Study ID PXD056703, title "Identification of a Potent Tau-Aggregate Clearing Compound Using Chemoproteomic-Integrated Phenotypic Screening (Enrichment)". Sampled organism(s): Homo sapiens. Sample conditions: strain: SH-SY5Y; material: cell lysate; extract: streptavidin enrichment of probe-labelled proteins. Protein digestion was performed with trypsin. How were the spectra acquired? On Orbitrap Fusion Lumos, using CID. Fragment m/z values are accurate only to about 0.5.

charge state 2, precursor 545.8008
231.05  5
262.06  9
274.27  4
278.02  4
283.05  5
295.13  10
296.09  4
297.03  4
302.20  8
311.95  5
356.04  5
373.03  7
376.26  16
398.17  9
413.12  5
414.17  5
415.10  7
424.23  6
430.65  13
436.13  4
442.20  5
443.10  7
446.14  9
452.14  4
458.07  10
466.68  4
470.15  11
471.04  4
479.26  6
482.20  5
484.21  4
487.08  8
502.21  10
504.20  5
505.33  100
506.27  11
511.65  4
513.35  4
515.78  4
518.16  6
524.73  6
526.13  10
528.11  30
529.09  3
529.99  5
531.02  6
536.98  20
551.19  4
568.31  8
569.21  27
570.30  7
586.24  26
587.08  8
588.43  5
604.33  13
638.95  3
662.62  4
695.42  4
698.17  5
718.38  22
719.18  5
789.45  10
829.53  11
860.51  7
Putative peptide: TEAANVEK(tmt) (confidence 0.99)
Mods: a TMT 6/10/11-plex tag on K8 | Chemical formula: C43[13C]4H80N11[15N]O17 | Cleavages seen: 6 of 7 | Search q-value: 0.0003 | Organism: Homo sapiens | Measured neutral mass: 1089.587 Da
Marked peaks:
b(2) 231.05
b(3) 302.20
y(1) 376.26
y(6)++ 430.65
b(5)-NH3 470.15
b(5)-NH3 M+1 471.04
b(5) 487.08
y(2) 505.33
y(2) M+1 506.27
prec-H2O++ 536.98
b(6)-H2O 568.31
b(6)-NH3 569.21
b(6)-NH3 M+1 570.30
b(6) 586.24
b(6) M+1 587.08
y(3) 604.33
y(4) 718.38
y(4) M+1 719.18
y(5) 789.45
y(6) 860.51